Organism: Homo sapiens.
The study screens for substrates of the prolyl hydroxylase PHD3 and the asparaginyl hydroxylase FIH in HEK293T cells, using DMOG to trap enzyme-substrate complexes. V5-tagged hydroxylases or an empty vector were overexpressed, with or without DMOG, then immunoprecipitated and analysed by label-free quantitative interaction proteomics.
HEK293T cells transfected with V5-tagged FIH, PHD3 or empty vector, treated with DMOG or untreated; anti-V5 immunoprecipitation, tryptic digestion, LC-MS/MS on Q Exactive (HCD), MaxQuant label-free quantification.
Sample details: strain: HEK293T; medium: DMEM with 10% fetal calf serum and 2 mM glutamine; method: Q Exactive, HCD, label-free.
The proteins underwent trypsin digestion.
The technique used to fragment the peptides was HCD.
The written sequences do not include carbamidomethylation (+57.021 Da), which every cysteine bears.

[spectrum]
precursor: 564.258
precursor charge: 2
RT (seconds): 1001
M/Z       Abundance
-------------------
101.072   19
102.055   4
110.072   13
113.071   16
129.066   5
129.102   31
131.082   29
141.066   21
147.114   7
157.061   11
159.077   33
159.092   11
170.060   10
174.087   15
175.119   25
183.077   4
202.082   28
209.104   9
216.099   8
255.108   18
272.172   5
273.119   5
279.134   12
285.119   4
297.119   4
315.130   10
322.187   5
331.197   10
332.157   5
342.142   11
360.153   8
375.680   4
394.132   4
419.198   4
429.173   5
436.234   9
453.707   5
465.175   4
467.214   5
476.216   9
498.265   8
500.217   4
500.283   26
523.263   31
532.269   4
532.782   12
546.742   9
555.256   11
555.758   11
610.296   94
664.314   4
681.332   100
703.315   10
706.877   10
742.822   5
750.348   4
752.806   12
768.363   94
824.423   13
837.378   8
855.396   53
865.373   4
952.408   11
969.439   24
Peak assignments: y1 = 175.119, y2 = 322.187, y3 = 436.234, y4 = 523.263, y5 = 610.296, y6 = 681.332, y7 = 768.363, y8 = 855.396, y9 = 969.439, b2 = 159.077, b3 = 273.119, b4 = 360.153, y7-H2O = 750.348, y7-H2O++ = 375.680, y8-H2O = 837.378, y9-NH3 = 952.408, y9-H2O++ = 476.216, b2-H2O = 141.066, b3-H2O = 255.108, b4-H2O = 342.142, b5-H2O = 429.173, a2 = 131.082, a4 = 332.157, precursor-H2O++ = 555.256, int(NS-CO) = 174.087, int(NS) = 202.082, int(TN) = 216.099, precursor-H2O++ isotope = 555.758
Top candidate: GTNSSASSNFR (confidence 99%)
Matched intensity: 67%
Backbone bonds with an ion: 9 of 10
Source protein: DNA-binding protein RFX7 (RFX7, Q2KHR2)
Protein positions: 1153-1163
Organism: Homo sapiens
Neutral mass: 1126.501 Da
Stretches of unproven order: G1-T2